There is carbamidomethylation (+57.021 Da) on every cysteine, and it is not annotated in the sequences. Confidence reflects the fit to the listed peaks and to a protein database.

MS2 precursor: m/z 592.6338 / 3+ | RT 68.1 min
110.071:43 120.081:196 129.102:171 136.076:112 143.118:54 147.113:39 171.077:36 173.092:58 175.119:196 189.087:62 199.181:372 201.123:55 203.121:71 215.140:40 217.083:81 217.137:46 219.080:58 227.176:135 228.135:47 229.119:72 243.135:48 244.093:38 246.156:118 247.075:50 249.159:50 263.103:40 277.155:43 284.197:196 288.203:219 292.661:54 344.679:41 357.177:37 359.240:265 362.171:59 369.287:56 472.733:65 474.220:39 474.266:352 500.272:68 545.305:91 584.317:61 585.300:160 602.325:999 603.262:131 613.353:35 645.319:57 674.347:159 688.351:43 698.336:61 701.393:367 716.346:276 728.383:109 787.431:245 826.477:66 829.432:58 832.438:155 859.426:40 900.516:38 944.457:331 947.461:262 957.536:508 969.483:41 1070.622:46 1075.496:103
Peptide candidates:
1. SEKEELLDMVQDIAR, probability 0.99
PTMs: none; Theoretical neutral mass: 1774.8771 Da; Mass error: +1.4 ppm; Explained intensity: 65%; Bonds covered: 13 of 14; Measured neutral mass: 1774.880 Da; Residues the ladder does not order: S1-E2
Annotated peaks: 602.325 is y5, 199.181 is int(LL-28), 701.393 is y6, 474.266 is y4, 944.457 is b8, 716.346 is b6, 359.240 is y3, 947.461 is y8, 175.119 is y1, 585.300 is y5-17, 832.438 is y7, 227.176 is int(LL), 603.262 is b5, 246.156 is y2, 1075.496 is b9, 217.083 is b2, 229.119 is int(LD), 500.272 is int(KEEL), 472.733 is b8^2, 189.087 is a2, 698.336 is b6-18, 584.317 is y5-18, 173.092 is b3^2, 219.080 is int(DM-28), 829.432 is b7, 201.123 is int(LD-28), 292.661 is y5-18^2, 247.075 is int(DM), 243.135 is int(EL), 228.135 is int(VQ), 688.351 is a6, 215.140 is int(EL-28), 474.220 is b4, 244.093 is int(QD), 357.177 is int(QDI)

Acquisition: The digest was prepared with trypsin. Fragment spectra were generated by HCD and measured on Orbitrap Exploris 480.